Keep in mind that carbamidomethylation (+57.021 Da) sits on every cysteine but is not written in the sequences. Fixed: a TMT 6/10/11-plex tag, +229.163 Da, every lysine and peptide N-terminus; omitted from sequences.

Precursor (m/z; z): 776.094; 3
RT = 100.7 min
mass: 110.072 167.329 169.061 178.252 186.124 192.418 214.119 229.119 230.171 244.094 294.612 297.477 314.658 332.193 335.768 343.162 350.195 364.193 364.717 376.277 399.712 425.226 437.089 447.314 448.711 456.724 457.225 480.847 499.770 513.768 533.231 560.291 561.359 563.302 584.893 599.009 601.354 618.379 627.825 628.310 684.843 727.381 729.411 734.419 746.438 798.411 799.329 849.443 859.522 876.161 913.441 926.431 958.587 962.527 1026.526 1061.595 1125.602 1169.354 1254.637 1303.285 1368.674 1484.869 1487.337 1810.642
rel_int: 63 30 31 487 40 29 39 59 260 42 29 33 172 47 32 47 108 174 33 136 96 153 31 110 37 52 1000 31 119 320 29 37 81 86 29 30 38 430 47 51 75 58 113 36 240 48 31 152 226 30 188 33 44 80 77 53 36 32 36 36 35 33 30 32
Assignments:
imm H 110.072
int(NV-CO) 186.124
int(NV) 214.119
int(DL) 229.119
tag ion 230.171
int(EN) 244.094
b3²⁺ 314.658
int(VEN) 343.162
b4²⁺ 364.193
y1 376.277
b5²⁺ 399.712
y2 447.314
b6-NH3²⁺ 448.711
b6²⁺ 457.225
b7²⁺ 513.768
y3 561.359
b8²⁺ 563.302
y4-NH3 601.354
y4 618.379
b9²⁺ 627.825
b3 628.310
b10²⁺ 684.843
b4 727.381
y5-NH3 729.411
b5-CH4SO 734.419
y5 746.438
b5 798.411
b6-CH4SO 849.443
y6 859.522
b6 913.441
y7 958.587
b7-CH4SO 962.527
b7 1026.526
b8-CH4SO 1061.595
b8 1125.602
b9 1254.637
b10 1368.674
Peptide call: M(+15.99)HNVADLVENVIQGNAK
Assignment confidence: confident
Next best: none close
Modifications: oxidation on M1
Theoretical neutral mass: 2325.2517 Da
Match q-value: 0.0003
Protein match: Cobalamin B12-binding domain protein (Dhaf_0195, B8FZI0)
Residues: 1-17
Taxon: Desulfitobacterium hafniense
Residues whose order the peaks leave open: M1-N3

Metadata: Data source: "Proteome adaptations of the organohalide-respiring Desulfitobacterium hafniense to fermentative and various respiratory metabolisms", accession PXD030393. organism=Desulfitobacterium hafniense DCB-2. Recorded for this sample: strain: DCB-2; material: cells; extract: OFF-Gel peptide fraction; fraction: 05. Digestion: trypsin. The spectra come from Orbitrap Fusion Lumos, and fragmentation was by HCD.